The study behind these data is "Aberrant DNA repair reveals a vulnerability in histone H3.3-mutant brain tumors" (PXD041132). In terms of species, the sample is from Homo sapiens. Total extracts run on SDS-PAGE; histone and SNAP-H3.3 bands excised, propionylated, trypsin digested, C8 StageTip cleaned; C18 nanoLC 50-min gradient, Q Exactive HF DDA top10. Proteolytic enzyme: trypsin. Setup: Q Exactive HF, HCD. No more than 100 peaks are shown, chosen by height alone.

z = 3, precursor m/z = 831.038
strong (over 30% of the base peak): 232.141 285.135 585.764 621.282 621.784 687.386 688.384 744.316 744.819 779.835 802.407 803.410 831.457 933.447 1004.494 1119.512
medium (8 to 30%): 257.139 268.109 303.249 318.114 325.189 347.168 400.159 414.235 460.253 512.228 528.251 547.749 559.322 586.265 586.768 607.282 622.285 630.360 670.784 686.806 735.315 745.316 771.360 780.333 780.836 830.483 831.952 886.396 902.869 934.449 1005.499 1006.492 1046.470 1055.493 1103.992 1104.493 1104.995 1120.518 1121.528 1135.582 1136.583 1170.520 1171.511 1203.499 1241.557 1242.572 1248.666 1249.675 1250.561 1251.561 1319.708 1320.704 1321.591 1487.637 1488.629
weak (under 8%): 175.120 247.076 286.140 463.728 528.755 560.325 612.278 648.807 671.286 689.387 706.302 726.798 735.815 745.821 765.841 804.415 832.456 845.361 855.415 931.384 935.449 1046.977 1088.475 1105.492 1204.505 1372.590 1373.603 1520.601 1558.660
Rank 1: FHDK[Propionyl]RDAEDAMDAMDGAVLDGR
Estimated probability: 0.90
Also possible: none close
Chemical formula: C102H159N31O38S2 | Theoretical neutral mass: 2490.0904 Da | Matched intensity: 81% | Bonds covered: 18 of 21 | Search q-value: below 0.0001 | Protein: Serine/arginine-rich splicing factor 2 (SRSF2, Q01130) | Stretches of unproven order: F1-H2, K4-D6
Peak labels:
* 175.120 = y1
* 232.141 = y2
* 247.076 = internal MD
* 257.139 = a2
* 285.135 = b2
* 286.140 = internal LDG
* 318.114 = internal DAM
* 347.168 = y3
* 400.159 = b3
* 460.253 = y4
* 463.728 = b7^2
* 528.251 = b8^2
* 528.755 = b8^2 13C
* 559.322 = y5
* 560.325 = y5 13C
* 585.764 = b9^2
* 586.265 = b9^2 13C
* 586.768 = b9^2 13C2
* 612.278 = b10-H2O^2
* 621.282 = b10^2
* 621.784 = b10^2 13C
* 622.285 = b10^2 13C2
* 630.360 = y6
* 686.806 = b11^2
* 687.386 = y7
* 688.384 = y7 13C
* 689.387 = y7 13C2
* 735.315 = b12-H2O^2
* 735.815 = b12-H2O^2 13C
* 744.316 = b12^2
* 744.819 = b12^2 13C
* 745.316 = b12^2 13C2
* 745.821 = b12^2 13C3
* 779.835 = b13^2
* 780.333 = b13^2 13C
* 780.836 = b13^2 13C2
* 802.407 = y8
* 803.410 = y8 13C
* 804.415 = y8 13C2
* 845.361 = b14^2
* 855.415 = b6
* 902.869 = b15^2
* 931.384 = b16^2
* 933.447 = y9
* 934.449 = y9 13C
* 935.449 = y9 13C2
* 1004.494 = y10
* 1005.499 = y10 13C
* 1046.470 = y19^2
* 1046.977 = y19^2 13C
* 1055.493 = b8
* 1103.992 = y20^2
* 1104.493 = y20^2 13C
* 1104.995 = y20^2 13C2
* 1105.492 = y20^2 13C3
* 1119.512 = y11
* 1120.518 = y11 13C
* 1121.528 = y11 13C2
* 1170.520 = b9
* 1241.557 = b10
* 1250.561 = y12
* 1251.561 = y12 13C
* 1321.591 = y13
* 1372.590 = b11
* 1373.603 = b11 13C
* 1487.637 = b12
* 1488.629 = b12 13C
* 1558.660 = b13